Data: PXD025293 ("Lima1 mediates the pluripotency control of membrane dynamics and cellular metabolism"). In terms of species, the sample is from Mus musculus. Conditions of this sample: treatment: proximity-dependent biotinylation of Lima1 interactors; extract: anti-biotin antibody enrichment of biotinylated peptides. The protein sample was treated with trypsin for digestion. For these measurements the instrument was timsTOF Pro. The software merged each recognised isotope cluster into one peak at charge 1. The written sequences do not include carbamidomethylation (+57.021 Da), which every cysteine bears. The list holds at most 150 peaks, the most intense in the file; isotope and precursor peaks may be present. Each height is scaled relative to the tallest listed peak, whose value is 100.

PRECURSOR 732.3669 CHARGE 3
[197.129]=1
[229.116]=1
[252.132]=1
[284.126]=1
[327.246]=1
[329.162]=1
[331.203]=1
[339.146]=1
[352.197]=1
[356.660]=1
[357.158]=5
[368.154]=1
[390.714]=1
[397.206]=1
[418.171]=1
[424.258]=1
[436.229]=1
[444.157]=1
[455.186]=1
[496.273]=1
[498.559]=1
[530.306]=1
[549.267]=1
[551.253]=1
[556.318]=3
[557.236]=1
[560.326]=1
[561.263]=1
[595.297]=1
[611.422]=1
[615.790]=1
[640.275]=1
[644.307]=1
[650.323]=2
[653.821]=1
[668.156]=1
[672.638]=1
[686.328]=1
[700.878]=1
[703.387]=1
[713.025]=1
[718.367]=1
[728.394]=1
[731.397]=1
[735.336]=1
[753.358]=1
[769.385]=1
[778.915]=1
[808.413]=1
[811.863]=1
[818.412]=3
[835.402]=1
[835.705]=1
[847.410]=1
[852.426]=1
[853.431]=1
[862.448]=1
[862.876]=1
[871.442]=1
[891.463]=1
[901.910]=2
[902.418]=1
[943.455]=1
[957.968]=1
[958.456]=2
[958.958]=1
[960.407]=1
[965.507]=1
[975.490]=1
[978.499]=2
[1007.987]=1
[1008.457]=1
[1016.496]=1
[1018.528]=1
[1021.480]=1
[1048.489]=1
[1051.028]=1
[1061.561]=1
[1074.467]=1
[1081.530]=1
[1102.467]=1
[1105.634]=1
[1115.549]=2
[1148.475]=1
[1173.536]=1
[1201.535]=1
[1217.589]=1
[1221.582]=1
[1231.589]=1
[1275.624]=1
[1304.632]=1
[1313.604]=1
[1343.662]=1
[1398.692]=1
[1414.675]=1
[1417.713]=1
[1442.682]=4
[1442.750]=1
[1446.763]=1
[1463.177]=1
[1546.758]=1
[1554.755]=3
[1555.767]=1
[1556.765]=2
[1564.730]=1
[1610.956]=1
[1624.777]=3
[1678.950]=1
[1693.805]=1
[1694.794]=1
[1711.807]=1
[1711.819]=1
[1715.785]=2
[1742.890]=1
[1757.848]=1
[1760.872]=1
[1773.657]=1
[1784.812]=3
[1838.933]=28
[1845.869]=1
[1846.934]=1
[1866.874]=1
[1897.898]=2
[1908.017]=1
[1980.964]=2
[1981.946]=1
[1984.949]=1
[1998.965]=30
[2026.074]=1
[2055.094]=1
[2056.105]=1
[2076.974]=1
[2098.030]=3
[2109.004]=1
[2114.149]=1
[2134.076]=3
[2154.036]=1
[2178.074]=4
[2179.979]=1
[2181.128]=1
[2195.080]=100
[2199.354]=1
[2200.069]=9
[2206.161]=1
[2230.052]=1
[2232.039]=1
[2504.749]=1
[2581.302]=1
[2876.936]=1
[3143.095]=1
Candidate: PVCPADLVIDHSIQVDFNR
Assignment confidence: almost certain, 99%
Calculated mass: 2194.0841 Da; Mass error: -2.4 ppm; Backbone bonds with an ion: 15 of 18; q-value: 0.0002; Protein match: Cytoplasmic aconitate hydratase (Aco1, P28271); Termini: one end was not made by the enzyme; Residues the ladder does not order: A5-D6, F17-R19
Explained peaks:
mz,ion
197.129,b2
284.126,int PAD
329.162,a3
339.146,b3-H2O
357.158,b3
397.206,int PADL
436.229,y3
444.157,int CPAD
496.273,int PADLV
551.253,y4
615.790,y10++
640.275,b6
650.323,y5
753.358,b7
852.426,b8
862.448,y15-H2O++
871.442,y15++
891.463,y7
965.507,b9
978.499,y8
1115.549,y9
1217.589,b11
1304.632,b12
1343.662,y11
1417.713,b13
1442.750,y12
1838.933,y16
1980.964,y17-H2O
1998.965,y17
2098.030,y18
2195.080,parent